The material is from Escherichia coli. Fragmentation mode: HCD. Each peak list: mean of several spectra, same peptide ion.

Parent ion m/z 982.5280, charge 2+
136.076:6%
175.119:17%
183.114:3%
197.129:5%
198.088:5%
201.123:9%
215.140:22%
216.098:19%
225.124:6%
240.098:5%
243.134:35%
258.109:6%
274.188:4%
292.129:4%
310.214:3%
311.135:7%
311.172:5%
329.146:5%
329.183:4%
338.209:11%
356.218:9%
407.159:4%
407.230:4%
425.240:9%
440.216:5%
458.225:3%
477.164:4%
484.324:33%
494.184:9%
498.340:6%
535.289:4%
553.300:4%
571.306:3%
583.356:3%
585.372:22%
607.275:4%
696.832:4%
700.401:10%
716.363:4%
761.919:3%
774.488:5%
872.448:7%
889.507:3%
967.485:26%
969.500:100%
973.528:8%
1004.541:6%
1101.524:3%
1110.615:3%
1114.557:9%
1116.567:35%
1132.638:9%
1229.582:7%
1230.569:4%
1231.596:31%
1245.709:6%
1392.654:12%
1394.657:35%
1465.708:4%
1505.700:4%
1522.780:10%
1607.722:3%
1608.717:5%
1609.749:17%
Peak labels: 175.119 is y1 +R; 498.340 is y4 +PLI; 774.488 is y6 +YL; 889.507 is y7 +D; 1004.541 is y8 +D; 1132.638 is y9 +K; 761.919 is y12++ +NYL; 258.109 is b2 +EQ; 329.146 is b3 +A; 240.098 is b2-H2O; 311.135 is b3-H2O; 973.528 is prec-H2O++; 136.076 is immonium Y
Best candidate: EQAINYLKDDYLPLIR, 0.90
Modifications: none | Protein match: Type I restriction enzyme EcoKI specificity subunit (hsdS, P05719) | Stretches of unproven order: E1-Q2, N5-L7, Y11-L12, P13-I15